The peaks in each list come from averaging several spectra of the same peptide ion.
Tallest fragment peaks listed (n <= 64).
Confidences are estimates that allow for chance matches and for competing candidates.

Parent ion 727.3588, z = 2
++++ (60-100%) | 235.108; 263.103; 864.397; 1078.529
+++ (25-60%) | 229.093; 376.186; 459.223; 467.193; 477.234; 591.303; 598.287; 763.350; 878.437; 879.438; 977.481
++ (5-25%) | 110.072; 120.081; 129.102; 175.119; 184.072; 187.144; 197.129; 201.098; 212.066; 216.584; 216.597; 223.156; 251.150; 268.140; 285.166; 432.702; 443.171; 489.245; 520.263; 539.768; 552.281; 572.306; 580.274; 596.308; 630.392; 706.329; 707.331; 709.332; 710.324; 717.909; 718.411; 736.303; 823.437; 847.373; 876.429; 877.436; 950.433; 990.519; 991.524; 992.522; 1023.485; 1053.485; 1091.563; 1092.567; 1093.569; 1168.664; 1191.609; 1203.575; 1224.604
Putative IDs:
- DFITITGDAGC[+57.0215]RK (high, 99%)
Calculated mass: 1452.7031 Da
Bond coverage: 8 of 12
Order not shown by the fragments: D1-F2, G10-K13
Labelled peaks: 120.08 (F immonium); 129.10 (y1-H2O); 235.11 (a2); 263.10 (b2); 376.19 (b3); 432.70 (y8 2+); 459.22 (b4-H2O); 477.23 (b4); 489.25 (y9 2+); 520.26 (y4); 539.77 (y10 2+); 572.31 (b5-H2O); 591.30 (y5); 596.31 (y11 2+); 706.33 (y6); 763.35 (y7); 847.37 (y8-NH3); 864.40 (y8); 977.48 (y9); 1078.53 (y10); 1191.61 (y11)

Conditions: Material from Escherichia coli was analysed. Peptide fragmentation: HCD.